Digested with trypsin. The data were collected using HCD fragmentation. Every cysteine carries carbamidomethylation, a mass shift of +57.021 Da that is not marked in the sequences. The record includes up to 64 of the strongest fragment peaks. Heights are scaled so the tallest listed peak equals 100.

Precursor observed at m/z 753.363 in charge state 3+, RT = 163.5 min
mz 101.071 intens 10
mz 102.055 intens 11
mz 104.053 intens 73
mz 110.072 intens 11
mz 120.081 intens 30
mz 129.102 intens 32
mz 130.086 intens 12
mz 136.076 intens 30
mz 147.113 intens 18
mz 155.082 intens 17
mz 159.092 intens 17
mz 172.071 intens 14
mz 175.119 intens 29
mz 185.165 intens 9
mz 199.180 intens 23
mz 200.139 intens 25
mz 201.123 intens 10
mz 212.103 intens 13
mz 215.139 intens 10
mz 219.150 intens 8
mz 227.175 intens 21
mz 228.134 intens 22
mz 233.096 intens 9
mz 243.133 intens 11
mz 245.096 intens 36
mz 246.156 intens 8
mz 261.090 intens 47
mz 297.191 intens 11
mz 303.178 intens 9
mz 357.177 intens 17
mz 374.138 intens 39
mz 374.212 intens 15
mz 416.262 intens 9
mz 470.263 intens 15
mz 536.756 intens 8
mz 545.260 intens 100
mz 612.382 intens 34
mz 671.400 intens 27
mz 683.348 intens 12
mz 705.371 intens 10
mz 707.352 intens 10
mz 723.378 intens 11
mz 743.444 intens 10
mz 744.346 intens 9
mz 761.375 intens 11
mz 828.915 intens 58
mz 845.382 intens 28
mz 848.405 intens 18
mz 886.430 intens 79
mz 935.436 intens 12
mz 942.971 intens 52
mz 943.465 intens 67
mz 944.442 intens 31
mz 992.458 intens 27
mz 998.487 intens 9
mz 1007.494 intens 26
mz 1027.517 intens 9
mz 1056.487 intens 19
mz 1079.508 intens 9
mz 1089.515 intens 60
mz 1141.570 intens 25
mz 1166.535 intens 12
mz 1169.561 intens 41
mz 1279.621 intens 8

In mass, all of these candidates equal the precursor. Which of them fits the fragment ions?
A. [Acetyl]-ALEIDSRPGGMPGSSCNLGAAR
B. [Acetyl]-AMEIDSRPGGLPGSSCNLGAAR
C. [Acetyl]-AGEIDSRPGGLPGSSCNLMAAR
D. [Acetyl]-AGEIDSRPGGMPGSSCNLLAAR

Choice B ([Acetyl]-AMEIDSRPGGLPGSSCNLGAAR).

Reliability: 0.99
Assignments:
102.06	immonium E
104.05	immonium M
155.08	int. PG
175.12	y1
200.14	int. NL-CO
212.10	int. PGG
215.14	int. EI-CO
228.13	int. NL
233.10	int. ME-CO
243.13	int. EI
245.10	b2
246.16	y2
261.09	int. ME
374.14	b3
374.21	y4
545.26	y11^2+
707.35	y15^2+
744.35	y7-NH3
761.38	y7
828.92	y17^2+
845.38	b7
848.41	y8
886.43	y18^2+
935.44	y9
942.97	y19^2+
943.47	y19^2+ 13C
992.46	y10
998.49	y20-H2O^2+
1007.49	y20^2+
1056.49	b10
1089.52	y11
1141.57	a11
1169.56	b11